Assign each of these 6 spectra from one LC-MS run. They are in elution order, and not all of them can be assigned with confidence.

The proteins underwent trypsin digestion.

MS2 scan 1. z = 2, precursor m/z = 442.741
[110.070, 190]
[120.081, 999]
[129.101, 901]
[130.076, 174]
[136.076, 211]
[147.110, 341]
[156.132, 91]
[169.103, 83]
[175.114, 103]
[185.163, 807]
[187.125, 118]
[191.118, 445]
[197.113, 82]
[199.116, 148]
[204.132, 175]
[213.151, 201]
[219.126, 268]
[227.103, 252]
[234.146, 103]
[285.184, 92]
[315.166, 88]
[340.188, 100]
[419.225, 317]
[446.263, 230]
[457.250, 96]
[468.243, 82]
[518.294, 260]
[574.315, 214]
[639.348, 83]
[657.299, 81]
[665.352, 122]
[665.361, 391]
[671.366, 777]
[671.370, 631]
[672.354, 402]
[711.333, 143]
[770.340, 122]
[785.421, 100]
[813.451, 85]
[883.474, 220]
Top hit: AFFVGGASK via the M+1 peak - secure
Theoretical neutral mass: 882.4600 Da
Explained intensity: 39%
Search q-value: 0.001
Assigned peaks: imm F at 120.081; y1-H2O at 129.101; y1 at 147.110; a2 at 191.118; y2 at 234.146; y5 at 419.225; y6 at 518.294; y7 at 665.361; prec at 883.474

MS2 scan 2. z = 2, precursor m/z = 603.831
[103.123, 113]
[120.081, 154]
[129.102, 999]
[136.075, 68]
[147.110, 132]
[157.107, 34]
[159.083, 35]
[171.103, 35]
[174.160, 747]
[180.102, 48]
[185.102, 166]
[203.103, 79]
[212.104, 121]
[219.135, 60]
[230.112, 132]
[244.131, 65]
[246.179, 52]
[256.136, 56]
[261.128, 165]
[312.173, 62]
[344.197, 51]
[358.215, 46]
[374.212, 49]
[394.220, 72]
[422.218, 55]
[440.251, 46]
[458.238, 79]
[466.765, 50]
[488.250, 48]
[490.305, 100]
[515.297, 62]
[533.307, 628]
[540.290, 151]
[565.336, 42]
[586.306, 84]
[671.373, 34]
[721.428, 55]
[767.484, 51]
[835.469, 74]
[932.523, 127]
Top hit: TTAPNGVAFTVK via the M+1 peak - probable
Theoretical neutral mass: 1204.6452 Da
Explained intensity: 31%
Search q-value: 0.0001
Assigned peaks: imm F at 120.081; y1-H2O at 129.102; b2 at 203.103; y2 at 246.179; y9++ at 466.765; y5 at 565.336; y7 at 721.428; y8 at 835.469; y9 at 932.523

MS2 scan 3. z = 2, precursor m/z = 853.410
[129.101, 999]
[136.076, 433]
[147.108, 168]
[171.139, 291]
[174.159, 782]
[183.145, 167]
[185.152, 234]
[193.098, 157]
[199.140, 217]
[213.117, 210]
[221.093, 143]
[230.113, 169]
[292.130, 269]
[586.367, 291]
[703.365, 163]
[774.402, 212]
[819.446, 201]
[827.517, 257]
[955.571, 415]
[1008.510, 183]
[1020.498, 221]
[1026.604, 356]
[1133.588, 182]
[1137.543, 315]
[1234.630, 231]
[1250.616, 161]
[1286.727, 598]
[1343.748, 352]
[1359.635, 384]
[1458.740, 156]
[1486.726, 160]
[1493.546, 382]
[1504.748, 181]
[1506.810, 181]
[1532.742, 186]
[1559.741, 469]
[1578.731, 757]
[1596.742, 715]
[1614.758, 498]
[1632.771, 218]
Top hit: GYAYIEFENVDSVAK via the M+1 peak - probable
Theoretical neutral mass: 1703.8043 Da
Explained intensity: 21%
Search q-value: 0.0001
Assigned peaks: y1-H2O at 129.101; imm Y at 136.076; a2 at 193.098; b2 at 221.093; b3 at 292.130; y9 at 1008.510; y10 at 1137.543; y11 at 1250.616

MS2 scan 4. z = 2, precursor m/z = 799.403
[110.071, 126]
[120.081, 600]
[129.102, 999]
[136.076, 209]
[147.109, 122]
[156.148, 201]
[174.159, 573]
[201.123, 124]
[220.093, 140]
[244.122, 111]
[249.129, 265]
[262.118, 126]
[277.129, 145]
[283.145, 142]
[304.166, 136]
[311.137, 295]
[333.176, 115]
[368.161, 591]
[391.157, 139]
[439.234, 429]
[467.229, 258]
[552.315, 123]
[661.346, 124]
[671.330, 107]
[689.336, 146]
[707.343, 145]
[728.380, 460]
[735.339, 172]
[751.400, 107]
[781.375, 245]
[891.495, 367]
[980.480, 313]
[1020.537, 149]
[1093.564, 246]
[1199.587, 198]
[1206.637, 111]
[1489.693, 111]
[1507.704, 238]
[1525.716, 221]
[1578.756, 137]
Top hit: FNELINDTVNYVR via the M+1 peak - favoured
Assigned peaks: imm F at 120.081; imm Y at 136.076; b2 at 262.118; b3 at 391.157; y6 at 751.400; y8 at 980.480; y9 at 1093.564; y10 at 1206.637

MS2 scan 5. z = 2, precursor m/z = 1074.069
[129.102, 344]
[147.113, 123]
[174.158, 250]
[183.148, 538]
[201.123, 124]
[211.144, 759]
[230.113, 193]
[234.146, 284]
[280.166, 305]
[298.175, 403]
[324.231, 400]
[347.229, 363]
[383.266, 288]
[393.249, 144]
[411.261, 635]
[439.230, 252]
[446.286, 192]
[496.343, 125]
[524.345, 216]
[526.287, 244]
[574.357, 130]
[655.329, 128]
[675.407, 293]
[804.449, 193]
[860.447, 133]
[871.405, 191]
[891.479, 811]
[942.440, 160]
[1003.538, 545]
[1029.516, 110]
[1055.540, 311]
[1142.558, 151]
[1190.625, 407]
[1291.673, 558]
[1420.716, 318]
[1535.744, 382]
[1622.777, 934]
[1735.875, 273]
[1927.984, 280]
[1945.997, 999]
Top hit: ISPLLSDETDALSETQVLSK via the M+1 peak - probable
Theoretical neutral mass: 2145.1053 Da
Explained intensity: 83%
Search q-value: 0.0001
Assigned peaks: y1-H2O at 129.102; y1 at 147.113; int(PL-CO) at 183.148; b2 at 201.123; int(PL) at 211.144; int(TQ) at 230.113; y2 at 234.146; b3-H2O at 280.166; b3 at 298.175; int(PLL) at 324.231; y3 at 347.229; a4 at 383.266; b4-H2O at 393.249; b4 at 411.261; b5 at 524.345; int(PLLSD) at 526.287; y5 at 574.357; int(PLLSDE) at 655.329; y6 at 675.407; y7 at 804.449; y8 at 891.479; b11 at 1142.558; y11 at 1190.625; y12 at 1291.673; y13 at 1420.716; y14 at 1535.744; y15 at 1622.777; y16 at 1735.875; y18-H2O at 1927.984; y18 at 1945.997

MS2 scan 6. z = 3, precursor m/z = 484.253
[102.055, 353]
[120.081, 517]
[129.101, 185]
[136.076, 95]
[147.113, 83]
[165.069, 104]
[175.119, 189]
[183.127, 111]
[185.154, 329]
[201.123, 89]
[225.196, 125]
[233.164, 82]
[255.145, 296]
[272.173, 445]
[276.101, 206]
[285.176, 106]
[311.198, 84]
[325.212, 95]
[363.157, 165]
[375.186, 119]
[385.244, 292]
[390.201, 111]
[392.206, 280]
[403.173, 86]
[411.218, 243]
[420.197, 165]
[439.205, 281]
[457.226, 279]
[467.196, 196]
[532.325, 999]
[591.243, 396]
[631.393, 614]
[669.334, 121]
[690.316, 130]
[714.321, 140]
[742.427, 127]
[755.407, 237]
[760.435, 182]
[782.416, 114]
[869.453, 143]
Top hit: M(+15.99)QSLDVEVFLPR via the M+1 peak - secure
Theoretical neutral mass: 1448.7334 Da
Explained intensity: 54%
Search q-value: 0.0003
Assigned peaks: imm E at 102.055; imm F at 120.081; y1 at 175.119; int(SL) at 201.123; y2-NH3 at 255.145; y2 at 272.173; b2 at 276.101; int(LDVE) at 457.226; y4 at 532.325; b5 at 591.243; y5 at 631.393; b6 at 690.316; y6-H2O at 742.427; y6 at 760.435